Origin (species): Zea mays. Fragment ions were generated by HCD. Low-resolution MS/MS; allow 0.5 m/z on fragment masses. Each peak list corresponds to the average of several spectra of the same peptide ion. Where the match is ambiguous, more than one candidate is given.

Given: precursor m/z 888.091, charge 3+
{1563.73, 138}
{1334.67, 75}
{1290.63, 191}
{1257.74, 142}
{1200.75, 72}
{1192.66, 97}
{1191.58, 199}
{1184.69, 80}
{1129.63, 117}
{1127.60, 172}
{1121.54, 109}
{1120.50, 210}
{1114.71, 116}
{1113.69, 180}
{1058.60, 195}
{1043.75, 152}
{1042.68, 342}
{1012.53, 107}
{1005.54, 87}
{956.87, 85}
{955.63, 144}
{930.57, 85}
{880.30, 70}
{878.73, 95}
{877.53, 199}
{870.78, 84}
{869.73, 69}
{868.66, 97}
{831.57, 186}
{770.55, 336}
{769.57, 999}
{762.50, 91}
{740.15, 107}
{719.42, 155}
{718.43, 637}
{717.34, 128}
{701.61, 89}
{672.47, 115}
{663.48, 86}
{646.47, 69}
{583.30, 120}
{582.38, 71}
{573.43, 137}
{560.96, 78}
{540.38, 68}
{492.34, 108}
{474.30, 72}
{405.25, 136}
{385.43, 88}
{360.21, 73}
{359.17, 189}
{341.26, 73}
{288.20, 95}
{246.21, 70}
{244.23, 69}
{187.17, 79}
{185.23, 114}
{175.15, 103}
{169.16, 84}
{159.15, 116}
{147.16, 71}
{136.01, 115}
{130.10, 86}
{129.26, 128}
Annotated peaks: 175.15 [y1+]; 246.21 [y2+]; 359.17 [y3+]; 474.30 [y4+]; 573.43 [y5+]; 672.47 [y6+]; 769.57 [y7+]; 385.43 [y7++]; 868.66 [y8+]; 955.63 [y9+]; 1042.68 [y10+]; 1113.69 [y11+]; 1184.69 [y12+]; 663.48 [b5+]; 762.50 [b6+]; 877.53 [b7+]; 1005.54 [b9+]; 1120.50 [b10+]; 560.96 [b10++]; 1191.58 [b11+]; 740.15 [b14++]; 341.26 [y3-H2O+]; 646.47 [b5-NH3+]; 405.25 [a3+]; 770.55 [y7+ isotope]; 869.73 [y8+ isotope]; 1043.75 [y10+ isotope]; 1114.71 [y11+ isotope]; 1121.54 [b10+ isotope]; 1192.66 [b11+ isotope]
Assignment: YLRDDVDGADAN[+0.9840]GDAASSVPVVDLAR
Conf.: 99%
Formula: C111H176N32O44
Share of listed intensity explained: 53%
Residues whose order the peaks leave open: Y1-D5, G8-A9, N12-D14